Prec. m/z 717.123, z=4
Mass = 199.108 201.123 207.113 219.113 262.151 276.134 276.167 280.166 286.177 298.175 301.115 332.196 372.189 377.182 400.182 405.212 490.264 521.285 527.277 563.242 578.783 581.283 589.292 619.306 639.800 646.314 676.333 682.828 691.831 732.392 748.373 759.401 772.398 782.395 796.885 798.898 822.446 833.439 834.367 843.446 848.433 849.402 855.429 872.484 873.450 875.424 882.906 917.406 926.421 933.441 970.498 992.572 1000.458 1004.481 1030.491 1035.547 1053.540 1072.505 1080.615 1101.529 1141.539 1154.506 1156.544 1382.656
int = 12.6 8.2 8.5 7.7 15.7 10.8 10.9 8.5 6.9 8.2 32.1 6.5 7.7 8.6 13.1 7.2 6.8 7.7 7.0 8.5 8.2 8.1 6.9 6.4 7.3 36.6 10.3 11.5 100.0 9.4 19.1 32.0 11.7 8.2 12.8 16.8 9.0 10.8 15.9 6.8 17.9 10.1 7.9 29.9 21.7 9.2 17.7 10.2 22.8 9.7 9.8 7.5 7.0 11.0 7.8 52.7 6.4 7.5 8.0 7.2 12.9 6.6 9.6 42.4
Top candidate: VDGKPAGFTPTVVTLPEGEHTLEVESR (0.99)
Modified residues: none
Elemental formula: C126H201N33O43
Theoretical neutral mass: 2864.4556 Da
Bonds covered: 13 of 26
Protein match: TonB-dependent receptor (MXAN_0518, Q1DEY6)
Taxon: Myxococcus xanthus
Matched peaks:
262.151,y2
276.134,internal AGF
280.166,internal PTV-H2O
298.175,internal PTV
377.182,internal AGFT
490.264,y4
527.277,b11-H2O²⁺
578.783,y10²⁺
619.306,y5
682.828,y12-H2O²⁺
691.831,y12²⁺
732.392,y6
748.373,y13²⁺
772.398,b8
798.898,y14²⁺
833.439,y7
848.433,y15²⁺
855.429,b9-H2O
873.450,b9
970.498,b10
1053.540,b11-H2O
1382.656,y12

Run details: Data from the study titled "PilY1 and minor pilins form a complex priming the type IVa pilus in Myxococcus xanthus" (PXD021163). Sample from Myxococcus xanthus DK 1622. Experimental condition: strain: DK1622 derivative. Digestion of the proteins employed trypsin. Measured on Q Exactive.